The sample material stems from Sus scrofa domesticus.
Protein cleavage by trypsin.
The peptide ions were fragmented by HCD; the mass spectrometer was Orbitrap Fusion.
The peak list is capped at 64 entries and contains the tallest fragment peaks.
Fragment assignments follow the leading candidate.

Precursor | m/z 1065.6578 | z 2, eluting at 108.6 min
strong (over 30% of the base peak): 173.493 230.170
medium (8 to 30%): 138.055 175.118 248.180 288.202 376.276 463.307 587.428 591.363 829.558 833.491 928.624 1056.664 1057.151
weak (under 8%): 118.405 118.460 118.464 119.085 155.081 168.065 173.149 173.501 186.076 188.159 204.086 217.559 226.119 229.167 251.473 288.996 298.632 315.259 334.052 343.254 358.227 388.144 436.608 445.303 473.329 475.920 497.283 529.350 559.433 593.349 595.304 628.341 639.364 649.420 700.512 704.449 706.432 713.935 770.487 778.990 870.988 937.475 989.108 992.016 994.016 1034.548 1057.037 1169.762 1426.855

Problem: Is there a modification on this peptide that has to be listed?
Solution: Yes, the peptide has a TMT 6/10/11-plex tag on the N-terminus, a TMT 6/10/11-plex tag on K1 and a TMT 6/10/11-plex tag on K12.

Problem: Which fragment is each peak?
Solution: 230.170 cleaved tag, 376.276 y1, 587.428 b1, 463.307 y2, 1057.151 p-NH3^2+, 829.558 b3, 928.624 b4, 591.363 y3, 833.491 y5, 713.935 b8^2+, 559.433 a1, 1169.762 b6, 649.420 b7^2+, 1426.855 b8, 704.449 y4, 700.512 b2

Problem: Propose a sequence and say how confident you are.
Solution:
  (+229.16)-K(+229.16)LEVQLQELQSK(+229.16) | 99%

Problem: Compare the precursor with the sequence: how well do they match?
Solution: Using the theoretical m/z of 1065.6587, one obtains an error of -0.8 ppm.

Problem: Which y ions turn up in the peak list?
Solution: y1, y2, y3, y4 and y5.

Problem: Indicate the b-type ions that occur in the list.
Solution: b1, b2, b3, b4, b6, b7 and b8.

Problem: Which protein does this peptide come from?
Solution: Myosin-11 (A0A480XQF0), residues 1286 to 1297 (other genes whose proteins hold it: 24).